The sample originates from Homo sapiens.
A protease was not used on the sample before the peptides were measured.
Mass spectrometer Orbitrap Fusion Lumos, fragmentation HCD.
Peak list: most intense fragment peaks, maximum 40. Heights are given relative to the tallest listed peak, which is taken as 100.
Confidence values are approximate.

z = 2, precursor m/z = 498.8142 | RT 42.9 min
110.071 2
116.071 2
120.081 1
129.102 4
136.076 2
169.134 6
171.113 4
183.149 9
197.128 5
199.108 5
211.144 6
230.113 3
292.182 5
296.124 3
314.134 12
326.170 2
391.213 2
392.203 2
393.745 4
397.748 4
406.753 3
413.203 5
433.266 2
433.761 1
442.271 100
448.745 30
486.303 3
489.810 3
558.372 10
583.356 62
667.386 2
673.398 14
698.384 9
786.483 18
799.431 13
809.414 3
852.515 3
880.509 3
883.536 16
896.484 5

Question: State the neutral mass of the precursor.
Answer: 995.614 Da [(m/z − 1.00728) × 2].

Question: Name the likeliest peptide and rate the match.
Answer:
#1 IPLDKRLAA - 99%

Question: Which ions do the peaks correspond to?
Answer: 558.372 (y5+) | 673.398 (y6+) | 786.483 (y7+) | 393.745 (y7++) | 883.536 (y8+) | 442.271 (y8++) | 211.144 (b2+) | 433.266 (y8-H2O++) | 433.761 (y8-NH3++) | 183.149 (a2+) | 489.810 (precursor-H2O++) | 326.170 (int. PLD)
Probably mixed in: VPTDPPRTI (2+, m/z 498.28): 197.128 (b2+) | 413.203 (b4+) | 486.303 (y4+) | 583.356 (y5+) | 698.384 (y6+) | 799.431 (y7+) | 896.484 (y8+)